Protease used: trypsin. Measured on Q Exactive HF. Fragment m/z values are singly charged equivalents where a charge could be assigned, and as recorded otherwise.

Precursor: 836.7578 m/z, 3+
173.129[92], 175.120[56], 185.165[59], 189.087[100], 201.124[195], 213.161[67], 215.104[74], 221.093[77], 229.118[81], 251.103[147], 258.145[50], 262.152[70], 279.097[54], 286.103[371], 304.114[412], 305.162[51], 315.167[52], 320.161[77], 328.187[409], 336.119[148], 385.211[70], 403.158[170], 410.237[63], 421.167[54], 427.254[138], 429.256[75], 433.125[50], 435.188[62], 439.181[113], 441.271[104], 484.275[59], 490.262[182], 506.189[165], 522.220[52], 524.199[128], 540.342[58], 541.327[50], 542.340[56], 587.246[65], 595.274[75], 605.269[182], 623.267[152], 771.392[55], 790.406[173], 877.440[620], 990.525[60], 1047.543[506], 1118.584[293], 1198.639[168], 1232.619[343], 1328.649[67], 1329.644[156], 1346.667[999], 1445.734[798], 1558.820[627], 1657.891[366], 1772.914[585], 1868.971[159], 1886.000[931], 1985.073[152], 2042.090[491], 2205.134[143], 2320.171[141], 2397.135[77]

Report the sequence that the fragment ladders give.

With a charge of 3+, the precursor at m/z 836.7578 amounts to 2507.252 Da as a neutral molecule.

Series: y; read from: C-terminus; start: water plus a proton (19.018):
y1 175.120: +156.102 = R
y2 262.152: +87.032 = S
y4 490.262: +228.110 = a mass that would fit D + L/I, or E + V, or M + P
y? 790.406: +300.144 = a gap, left open
y? 877.440: +87.034 = S
y? 990.525: +113.085 = L/I
y? 1047.543: +57.018 = G
y? 1118.584: +71.041 = A
y? 1232.619: +114.035 = N
y? 1346.667: +114.048 = N
y? 1445.734: +99.067 = V
y? 1558.820: +113.086 = L/I
y? 1657.891: +99.071 = V
y? 1772.914: +115.023 = D
y? 1886.000: +113.086 = L/I
y? 1985.073: +99.073 = V
y? 2042.090: +57.017 = G
y? 2205.134: +163.044 = Y
y? 2320.171: +115.037 = D
What remains between the final y ion and the whole peptide (MH+)? 188.09 = a mass that would fit S + T

Reading the b ions from the N-terminus, with a proton (1.007) as the start:
b2 189.087: +188.080 = a mass that would fit G + M, or S + T
b3 304.114: +115.027 = D
b5 524.199: +220.085 = a mass that would fit G + Y
b6 623.267: +99.068 = V

Combined: (188.080 Da)DYGVLDVLVNNAGLS(300.144 Da)(228.110 Da)SR. These steps give only the mass of each gap. Any L could be I.

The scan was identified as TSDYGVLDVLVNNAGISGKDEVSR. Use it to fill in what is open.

Gap 188.080 -> TS (188.080)
Gap 300.144 -> GKD (300.143)
Gap 228.110 -> EV (228.111)
Peptide mass: 2507.250 Da (calculated).

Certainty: 99%
What each peak is: 173.129: internal IS-CO | 175.120: y_1 | 185.165: internal VL-CO | 189.087: b_2 | 201.124: internal IS | 213.161: internal VL | 215.104: internal DV | 221.093: internal YG | 229.118: internal LD | 251.103: internal DY-CO | 258.145: internal GIS | 262.152: y_2 | 279.097: internal DY | 286.103: b_3-H2O | 304.114: b_3 | 315.167: internal GISG | 320.161: internal YGV | 328.187: internal VLD | 336.119: internal DYG | 385.211: internal GVLD | 427.254: internal VLDV | 435.188: internal DYGV | 441.271: internal LDVL | 490.262: y_4 | 506.189: b_5-H2O | 524.199: b_5 | 595.274: a_6 | 623.267: b_6 | 771.392: y_15-NH3²⁺ | 790.406: y_7 | 877.440: y_8 | 990.525: y_9 | 1047.543: y_10 | 1118.584: y_11 | 1232.619: y_12 | 1328.649: y_13-H2O | 1329.644: y_13-NH3 | 1346.667: y_13 | 1445.734: y_14 | 1558.820: y_15 | 1657.891: y_16 | 1772.914: y_17 | 1868.971: y_18-NH3 | 1886.000: y_18 | 1985.073: y_19 | 2042.090: y_20 | 2205.134: y_21 | 2320.171: y_22